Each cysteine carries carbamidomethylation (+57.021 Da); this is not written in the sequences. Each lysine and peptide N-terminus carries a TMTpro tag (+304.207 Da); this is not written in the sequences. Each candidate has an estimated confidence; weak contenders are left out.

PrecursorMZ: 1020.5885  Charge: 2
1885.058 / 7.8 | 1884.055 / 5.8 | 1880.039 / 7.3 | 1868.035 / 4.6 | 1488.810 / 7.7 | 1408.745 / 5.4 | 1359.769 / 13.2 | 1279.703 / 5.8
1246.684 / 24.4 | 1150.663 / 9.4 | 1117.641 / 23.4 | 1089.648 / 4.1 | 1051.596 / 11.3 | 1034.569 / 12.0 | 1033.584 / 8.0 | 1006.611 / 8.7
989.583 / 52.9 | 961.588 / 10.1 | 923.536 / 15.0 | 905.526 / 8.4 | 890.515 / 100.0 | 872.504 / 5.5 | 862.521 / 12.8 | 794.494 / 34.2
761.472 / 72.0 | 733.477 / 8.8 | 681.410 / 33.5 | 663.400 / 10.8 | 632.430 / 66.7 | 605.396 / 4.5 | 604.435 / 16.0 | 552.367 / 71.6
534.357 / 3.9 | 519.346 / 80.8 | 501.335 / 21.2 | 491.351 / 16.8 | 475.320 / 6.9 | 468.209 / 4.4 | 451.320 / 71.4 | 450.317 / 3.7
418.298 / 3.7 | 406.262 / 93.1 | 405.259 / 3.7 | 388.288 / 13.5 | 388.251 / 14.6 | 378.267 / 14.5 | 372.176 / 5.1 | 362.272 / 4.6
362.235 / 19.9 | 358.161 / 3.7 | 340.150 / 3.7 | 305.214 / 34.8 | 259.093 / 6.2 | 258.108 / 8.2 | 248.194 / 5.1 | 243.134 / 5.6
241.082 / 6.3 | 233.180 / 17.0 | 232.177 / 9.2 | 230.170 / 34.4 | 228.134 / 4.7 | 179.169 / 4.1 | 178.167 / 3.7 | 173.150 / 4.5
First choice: TLLEEVQELETK 0.99
Mods: only the fixed ones
Chemical formula: C78[13C]14H156N16[15N]4O30
Precursor error: -1.1 ppm
Share of listed intensity explained: 84%
Bonds covered: 11 of 11
Measured neutral mass: 2039.162 Da
Peak labels: 451.320: y1, 552.367: y2, 681.410: y3, 794.494: y4, 923.536: y5, 1051.596: y6, 1150.663: y7, 1279.703: y8, 1408.745: y9, 406.262: b1, 519.346: b2, 632.430: b3, 761.472: b4, 890.515: b5, 989.583: b6, 1117.641: b7, 1246.684: b8, 1359.769: b9, 1488.810: b10, 534.357: y2-H2O, 663.400: y3-H2O, 905.526: y5-H2O, 1033.584: y6-H2O, 1034.569: y6-NH3, 501.335: b2-H2O, 872.504: b5-H2O, 378.267: a1, 491.351: a2, 604.435: a3, 733.477: a4, 862.521: a5, 961.588: a6, 1089.648: a7, 228.134: internal-VQ, 241.082: internal-EE-H2O, 243.134: internal-LE, 258.108: internal-QE, 259.093: internal-EE, 340.150: internal-EEV-H2O, 358.161: internal-EEV, 372.176: internal-LEE, 305.214: whole tag

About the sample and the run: Sample organism: Rattus norvegicus. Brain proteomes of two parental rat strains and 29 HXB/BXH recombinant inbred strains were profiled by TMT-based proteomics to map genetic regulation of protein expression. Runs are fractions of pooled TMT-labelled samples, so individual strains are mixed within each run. Recorded for this sample: material: whole brain. Protease used: trypsin. Instrument used: Orbitrap Fusion. Fragmentation used: HCD.